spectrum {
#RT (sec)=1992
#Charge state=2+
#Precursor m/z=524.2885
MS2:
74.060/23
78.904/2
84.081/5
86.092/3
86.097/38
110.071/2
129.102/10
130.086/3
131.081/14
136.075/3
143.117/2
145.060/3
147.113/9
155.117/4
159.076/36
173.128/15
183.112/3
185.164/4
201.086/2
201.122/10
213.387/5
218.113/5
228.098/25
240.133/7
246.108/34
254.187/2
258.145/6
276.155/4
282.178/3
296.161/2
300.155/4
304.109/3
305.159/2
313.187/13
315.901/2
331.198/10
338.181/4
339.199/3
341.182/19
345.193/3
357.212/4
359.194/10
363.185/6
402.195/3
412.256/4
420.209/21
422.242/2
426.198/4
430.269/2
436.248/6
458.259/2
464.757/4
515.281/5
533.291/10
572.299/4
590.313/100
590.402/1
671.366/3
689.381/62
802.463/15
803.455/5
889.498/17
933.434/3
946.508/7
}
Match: TGSLVGLGSEK - near certain, 99%
PTMs: none | Formula: C44H78N12O17 | Observed mass: 1046.562 Da
Ions assigned:
147.11  y1 +K
276.16  y2 +E
363.19  y3 +S
420.21  y4 +G
533.29  y5 +L
590.31  y6 +G
689.38  y7 +V
345.19  y7^2+
802.46  y8 +L
889.50  y9 +S
159.08  b2 +TG
246.11  b3 +S
359.19  b4 +L
458.26  b5 +V
515.28  b6 +G
129.10  y1-18
130.09  y1-17
258.15  y2-18
402.20  y4-18
572.30  y6-18
671.37  y7-18
436.25  y9-18^2+
464.76  y10-18^2+
228.10  b3-18
341.18  b4-18
74.06  a1
131.08  a2
218.11  a3
331.20  a4
145.06  GS internal
173.13  SL-28 internal
183.11  SL-18 internal
201.12  SL internal
357.21  GSLV internal
84.08  imm(K-17)
86.10  imm(L/I)

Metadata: Species of origin: Maribacter sp. MAR_2009_72. Recorded for this sample: strain: MAR_2009_72 (DSM 29384); material: cells; medium: HaHa_100V with 0.3 g/L casamino acids; treatment: galactose; dose: 2 g/L; time: harvest at OD600 0.25. The proteins were cleaved with trypsin. Instrument: Q Exactive HF; fragmentation: HCD.